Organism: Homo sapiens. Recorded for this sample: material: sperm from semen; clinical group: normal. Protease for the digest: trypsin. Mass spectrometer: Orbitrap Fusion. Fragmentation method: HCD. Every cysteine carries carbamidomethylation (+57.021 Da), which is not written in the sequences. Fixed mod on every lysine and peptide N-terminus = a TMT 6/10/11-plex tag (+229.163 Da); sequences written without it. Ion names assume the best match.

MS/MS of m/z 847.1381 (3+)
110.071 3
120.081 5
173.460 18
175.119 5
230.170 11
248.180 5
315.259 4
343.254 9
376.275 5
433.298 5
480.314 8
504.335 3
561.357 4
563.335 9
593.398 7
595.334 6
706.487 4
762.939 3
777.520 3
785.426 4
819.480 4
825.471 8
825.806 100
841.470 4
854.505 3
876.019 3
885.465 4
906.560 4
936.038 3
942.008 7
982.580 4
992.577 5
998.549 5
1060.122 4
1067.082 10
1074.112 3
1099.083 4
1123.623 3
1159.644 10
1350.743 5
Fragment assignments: 175.119 is y1, 595.334 is y7 2+, 1099.083 is y16 2+, 343.254 is b1, 480.314 is b2, 593.398 is b3, 706.487 is b4, 777.520 is b5, 906.560 is b6, 1350.743 is b10, 854.505 is b11 2+, 936.038 is b12 2+, 992.577 is b13 2+, 1074.112 is b14 2+, 563.335 is y7-CH4SO 2+, 1067.082 is y16-CH4SO 2+, 315.259 is a1, 825.806 is p-CH4SO 3+, 841.470 is p-NH3 3+, 110.071 is immonium H, 230.170 is cleaved tag
Best hit: LHLLAESEIDKYLYAM[+15.9949]R (0.99)
Modifications: oxidation on M16
Elemental formula: C110[13C]8H189N25[15N]2O32S
Error: +0.1 ppm
Bond coverage: 12 of 16
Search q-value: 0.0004
From protein: Isoform 3 of Hexokinase-1 (HK1, P19367-3)
Protein positions: 18-34
Measured neutral mass: 2538.392 Da